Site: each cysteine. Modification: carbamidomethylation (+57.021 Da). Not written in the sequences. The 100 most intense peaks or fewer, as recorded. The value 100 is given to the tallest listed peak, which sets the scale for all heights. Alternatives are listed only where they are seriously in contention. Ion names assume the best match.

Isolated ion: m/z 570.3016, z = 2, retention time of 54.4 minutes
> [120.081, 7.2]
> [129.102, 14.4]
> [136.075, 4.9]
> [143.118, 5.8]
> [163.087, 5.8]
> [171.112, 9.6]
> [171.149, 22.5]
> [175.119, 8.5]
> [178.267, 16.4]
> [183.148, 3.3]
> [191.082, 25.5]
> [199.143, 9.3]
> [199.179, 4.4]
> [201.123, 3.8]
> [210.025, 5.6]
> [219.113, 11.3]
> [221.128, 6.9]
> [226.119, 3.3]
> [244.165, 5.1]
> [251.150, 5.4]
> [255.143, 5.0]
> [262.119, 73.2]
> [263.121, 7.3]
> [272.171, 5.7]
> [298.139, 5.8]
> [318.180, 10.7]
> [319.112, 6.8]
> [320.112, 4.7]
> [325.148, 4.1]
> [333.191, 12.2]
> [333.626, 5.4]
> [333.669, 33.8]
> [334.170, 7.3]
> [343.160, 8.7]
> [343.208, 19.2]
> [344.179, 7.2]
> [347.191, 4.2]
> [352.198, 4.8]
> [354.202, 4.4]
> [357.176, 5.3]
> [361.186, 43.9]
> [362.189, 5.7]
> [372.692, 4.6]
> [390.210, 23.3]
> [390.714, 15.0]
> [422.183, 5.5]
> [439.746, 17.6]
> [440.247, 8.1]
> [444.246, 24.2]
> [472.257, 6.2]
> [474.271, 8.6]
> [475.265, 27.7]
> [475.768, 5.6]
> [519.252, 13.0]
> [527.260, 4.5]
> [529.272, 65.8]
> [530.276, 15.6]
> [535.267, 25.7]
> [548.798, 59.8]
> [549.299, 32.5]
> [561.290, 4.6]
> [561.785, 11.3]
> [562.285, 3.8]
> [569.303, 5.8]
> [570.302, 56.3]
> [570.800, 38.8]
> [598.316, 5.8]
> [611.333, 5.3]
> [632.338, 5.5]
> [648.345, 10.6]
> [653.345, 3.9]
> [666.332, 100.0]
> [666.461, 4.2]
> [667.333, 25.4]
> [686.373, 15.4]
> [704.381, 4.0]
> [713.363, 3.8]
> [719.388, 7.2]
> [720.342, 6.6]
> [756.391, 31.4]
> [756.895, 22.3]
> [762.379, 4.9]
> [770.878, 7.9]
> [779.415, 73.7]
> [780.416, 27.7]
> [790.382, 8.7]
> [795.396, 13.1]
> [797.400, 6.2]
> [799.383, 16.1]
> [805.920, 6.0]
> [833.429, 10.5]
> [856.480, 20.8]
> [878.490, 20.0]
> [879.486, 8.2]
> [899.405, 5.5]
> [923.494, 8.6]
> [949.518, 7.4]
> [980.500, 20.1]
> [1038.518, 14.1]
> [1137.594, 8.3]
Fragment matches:
- y1, 175.119
- y2, 272.171
- y3, 343.208
- y4, 472.257
- y5, 529.272
- y6, 666.332
- y6++, 333.669
- y7, 779.415
- y7++, 390.210
- y8, 878.490
- y8++, 439.746
- y9, 949.518
- y9++, 475.265
- b1, 191.082
- b2, 262.119
- b3, 361.186
- b4, 474.271
- b5, 611.333
- b7, 797.400
- y2-NH3, 255.143
- a1, 163.087
- a3, 333.191
- prec-H2O++, 561.290
- prec-NH3++, 561.785
- prec++, 570.302
- int(AV-CO), 143.118
- int(AV), 171.112
- int(LH), 251.150
- int(EAP), 298.139
- F immonium, 120.081
- b2 13C, 263.121
- y6++ 13C, 334.170
- b3 13C, 362.189
- y7++ 13C, 390.714
- y8++ 13C, 440.247
- y9++ 13C, 475.768
- y5 13C, 530.276
- prec-NH3++ 13C, 562.285
- prec++ 13C, 570.800
- y6 13C, 667.333
- y7 13C, 780.416
- y8 13C, 879.486
Peptide matches:
- [+43.0058]-FAVLHGEAPR: 0.90
PTMs: carbamylation on the N-terminus; Error: +0.3 ppm; Explained intensity: 58%; Bond coverage: 9 of 9; Precursor neutral mass: 1138.589 Da; Stretches of unproven order: none

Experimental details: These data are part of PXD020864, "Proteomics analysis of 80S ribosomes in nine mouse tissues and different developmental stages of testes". Sample origin: Mus musculus. The study profiles the protein composition of 80S monosomes purified from nine adult mouse tissues to look for tissue-specific ribosome heterogeneity. It also profiles testes at 1, 2, 3 and 4 weeks after birth to follow ribosome composition during testis development. Conditions of this sample: material: liver; time: adult; extract: 80S ribosome (monosome) proteins. Digestion of the proteins employed trypsin. Fragment spectra were generated by HCD and measured on Orbitrap Fusion Lumos.